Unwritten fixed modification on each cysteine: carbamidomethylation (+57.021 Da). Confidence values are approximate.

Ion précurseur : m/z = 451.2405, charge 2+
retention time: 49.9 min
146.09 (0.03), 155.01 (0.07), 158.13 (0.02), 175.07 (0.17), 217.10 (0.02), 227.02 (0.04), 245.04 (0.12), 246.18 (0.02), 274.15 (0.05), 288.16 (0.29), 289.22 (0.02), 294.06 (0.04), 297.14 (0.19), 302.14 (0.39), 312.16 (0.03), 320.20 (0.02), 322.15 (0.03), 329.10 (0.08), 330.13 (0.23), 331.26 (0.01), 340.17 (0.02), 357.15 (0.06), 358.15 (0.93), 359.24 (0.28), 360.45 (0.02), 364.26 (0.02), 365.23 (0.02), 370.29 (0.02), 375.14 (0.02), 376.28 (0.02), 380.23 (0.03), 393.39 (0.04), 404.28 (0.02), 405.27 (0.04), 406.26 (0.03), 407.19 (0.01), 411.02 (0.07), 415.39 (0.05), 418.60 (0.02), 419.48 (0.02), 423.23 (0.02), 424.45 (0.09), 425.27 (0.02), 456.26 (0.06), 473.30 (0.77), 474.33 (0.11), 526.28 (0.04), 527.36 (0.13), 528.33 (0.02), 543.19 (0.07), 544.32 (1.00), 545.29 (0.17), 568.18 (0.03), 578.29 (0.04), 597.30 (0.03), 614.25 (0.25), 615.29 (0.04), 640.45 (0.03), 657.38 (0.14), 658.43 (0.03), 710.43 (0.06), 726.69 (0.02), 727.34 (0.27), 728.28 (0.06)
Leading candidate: (+27.99)-SELANAIR
Confidence in the match: about even
Next best: S(+27.99)ELANAIR - less likely
Too few site-determining ions to place the modification firmly.
Observed mass: 900.466 Da
Annotation (best match):
  175.07 y1
  227.02 b2-H2O
  245.04 b2
  288.16 y2
  330.13 a3
  340.17 b3-H2O
  358.15 b3
  359.24 y3
  456.26 y4-NH3
  473.30 y4
  474.33 y4 M+1
  527.36 y5-NH3
  528.33 y5-NH3 M+1
  543.19 b5
  544.32 y5
  545.29 y5 M+1
  597.30 b6-NH3
  614.25 b6
  615.29 b6 M+1
  640.45 y6-NH3
  657.38 y6
  658.43 y6 M+1
  727.34 b7
  728.28 b7 M+1

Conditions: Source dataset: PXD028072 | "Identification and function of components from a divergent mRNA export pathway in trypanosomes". Species: Trypanosoma cruzi Dm28c. Experimental condition: strain: Dm28c; treatment: pull-down bait TcSub2. Protease for the digest: trypsin. Spectrometer: LTQ Orbitrap XL ETD. Low-resolution MS/MS; allow 0.5 m/z on fragment masses.